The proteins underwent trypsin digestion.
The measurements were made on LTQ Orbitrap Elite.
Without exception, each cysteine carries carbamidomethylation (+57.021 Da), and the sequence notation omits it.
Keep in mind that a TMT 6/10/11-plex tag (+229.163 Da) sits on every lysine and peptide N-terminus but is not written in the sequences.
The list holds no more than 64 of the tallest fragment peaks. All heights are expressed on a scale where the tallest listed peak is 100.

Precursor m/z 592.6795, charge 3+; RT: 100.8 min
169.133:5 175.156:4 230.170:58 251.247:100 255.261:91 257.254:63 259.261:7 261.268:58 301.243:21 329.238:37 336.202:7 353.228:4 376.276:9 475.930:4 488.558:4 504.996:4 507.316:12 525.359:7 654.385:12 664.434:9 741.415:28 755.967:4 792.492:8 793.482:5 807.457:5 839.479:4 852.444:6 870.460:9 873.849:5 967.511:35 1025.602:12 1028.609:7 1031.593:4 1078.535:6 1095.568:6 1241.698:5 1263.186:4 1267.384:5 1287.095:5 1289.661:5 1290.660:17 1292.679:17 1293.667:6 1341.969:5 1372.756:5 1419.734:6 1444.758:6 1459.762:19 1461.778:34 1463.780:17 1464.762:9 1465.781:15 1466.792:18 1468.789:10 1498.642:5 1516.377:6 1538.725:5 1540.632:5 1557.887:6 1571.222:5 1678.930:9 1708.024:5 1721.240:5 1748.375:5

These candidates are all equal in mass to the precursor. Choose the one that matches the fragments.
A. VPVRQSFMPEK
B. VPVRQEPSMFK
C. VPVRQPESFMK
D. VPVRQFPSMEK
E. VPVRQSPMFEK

C; VPVRQPESFMK. Compare the matched b and y ions: 5 for A, 7 for B, 9 for C, 5 for D and 5 for E.

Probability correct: 99%
Annotated peaks: 230.170 (tag ion), 301.243 (a1), 329.238 (b1), 353.228 (int PVR), 376.276 (y1), 507.316 (y2), 525.359 (b3), 654.385 (y3), 664.434 (b4-NH3), 741.415 (y4), 792.492 (b5-NH3), 852.444 (y5-H2O), 870.460 (y5), 967.511 (y6), 1078.535 (y7-NH3), 1095.568 (y7)